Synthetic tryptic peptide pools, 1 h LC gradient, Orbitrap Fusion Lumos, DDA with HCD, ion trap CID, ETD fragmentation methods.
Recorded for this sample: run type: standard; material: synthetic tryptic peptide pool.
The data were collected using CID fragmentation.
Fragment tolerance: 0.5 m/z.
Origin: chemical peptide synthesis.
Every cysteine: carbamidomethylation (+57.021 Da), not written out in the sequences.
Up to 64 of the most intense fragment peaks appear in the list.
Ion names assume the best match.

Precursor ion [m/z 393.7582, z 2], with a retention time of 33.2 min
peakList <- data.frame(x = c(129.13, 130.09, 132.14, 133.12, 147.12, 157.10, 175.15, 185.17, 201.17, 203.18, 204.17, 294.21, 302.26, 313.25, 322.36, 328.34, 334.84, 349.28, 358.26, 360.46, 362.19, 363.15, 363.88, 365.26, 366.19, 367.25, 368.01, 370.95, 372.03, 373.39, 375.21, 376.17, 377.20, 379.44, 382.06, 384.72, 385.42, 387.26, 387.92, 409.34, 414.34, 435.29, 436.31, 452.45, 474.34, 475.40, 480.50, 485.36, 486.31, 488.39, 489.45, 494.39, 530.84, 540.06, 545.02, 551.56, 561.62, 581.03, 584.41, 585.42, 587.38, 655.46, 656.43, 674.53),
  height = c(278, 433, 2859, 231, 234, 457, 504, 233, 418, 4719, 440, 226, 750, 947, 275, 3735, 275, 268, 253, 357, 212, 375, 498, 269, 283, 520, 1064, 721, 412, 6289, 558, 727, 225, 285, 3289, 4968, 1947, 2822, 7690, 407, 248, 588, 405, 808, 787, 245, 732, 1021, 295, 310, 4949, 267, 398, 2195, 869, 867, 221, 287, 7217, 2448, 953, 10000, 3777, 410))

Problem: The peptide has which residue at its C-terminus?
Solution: That is leucine or isoleucine (L/I).

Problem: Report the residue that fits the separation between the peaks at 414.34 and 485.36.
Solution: The gap amounts to 71.02; the matching residue is alanine (A) at residue mass 71.04.

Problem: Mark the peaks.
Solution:
y1: 132.14
y2-H2O: 185.17
y2: 203.18
y3: 302.26
b3: 313.25
b7 2+: 328.34
y4: 373.39
prec-H2O 2+: 384.72
b4: 414.34
y5: 474.34
y5 isotope: 475.40
b5: 485.36
b5 isotope: 486.31
b6: 584.41
b6 isotope: 585.42
y6: 587.38
b7: 655.46
b7 isotope: 656.43

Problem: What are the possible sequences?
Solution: KAITAVAL, probability 0.99